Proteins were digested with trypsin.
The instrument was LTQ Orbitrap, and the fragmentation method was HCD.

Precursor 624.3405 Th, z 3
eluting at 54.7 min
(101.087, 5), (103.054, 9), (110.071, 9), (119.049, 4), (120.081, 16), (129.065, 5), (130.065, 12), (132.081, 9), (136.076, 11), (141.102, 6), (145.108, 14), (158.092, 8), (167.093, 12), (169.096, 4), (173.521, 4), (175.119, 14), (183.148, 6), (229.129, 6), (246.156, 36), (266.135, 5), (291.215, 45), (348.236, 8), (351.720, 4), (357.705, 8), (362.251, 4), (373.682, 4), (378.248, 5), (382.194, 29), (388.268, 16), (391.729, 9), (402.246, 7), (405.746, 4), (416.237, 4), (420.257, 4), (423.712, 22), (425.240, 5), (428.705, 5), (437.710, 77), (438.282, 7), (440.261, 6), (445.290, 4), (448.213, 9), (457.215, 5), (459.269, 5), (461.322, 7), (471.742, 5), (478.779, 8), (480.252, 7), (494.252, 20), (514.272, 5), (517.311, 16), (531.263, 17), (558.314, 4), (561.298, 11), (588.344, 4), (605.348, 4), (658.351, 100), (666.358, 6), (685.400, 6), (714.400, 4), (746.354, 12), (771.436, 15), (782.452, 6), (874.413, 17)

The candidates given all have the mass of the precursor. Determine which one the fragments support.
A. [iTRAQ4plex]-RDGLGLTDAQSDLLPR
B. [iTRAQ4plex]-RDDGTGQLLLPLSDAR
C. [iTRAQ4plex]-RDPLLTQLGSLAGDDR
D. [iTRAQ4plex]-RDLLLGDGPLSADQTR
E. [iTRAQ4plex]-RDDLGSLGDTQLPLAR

B, which is [iTRAQ4plex]-RDDGTGQLLLPLSDAR. For the b and y ions, the match counts are 2 for A, 14 for B, 2 for C, 3 for D and 5 for E.

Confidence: near certain, 99%
Identified fragments: y1+ = 175.119, y2+ = 246.156, y4+ = 448.213, y5+ = 561.298, y6+ = 658.351, y7+ = 771.436, b2+ = 416.237, b3+ = 531.263, b3++ = 266.135, b6+ = 746.354, b6++ = 373.682, b7+ = 874.413, b7++ = 437.710, b8++ = 494.252, y1-NH3+ = 158.092, y2-NH3+ = 229.129, b7-H2O++ = 428.705, whole tag = 145.108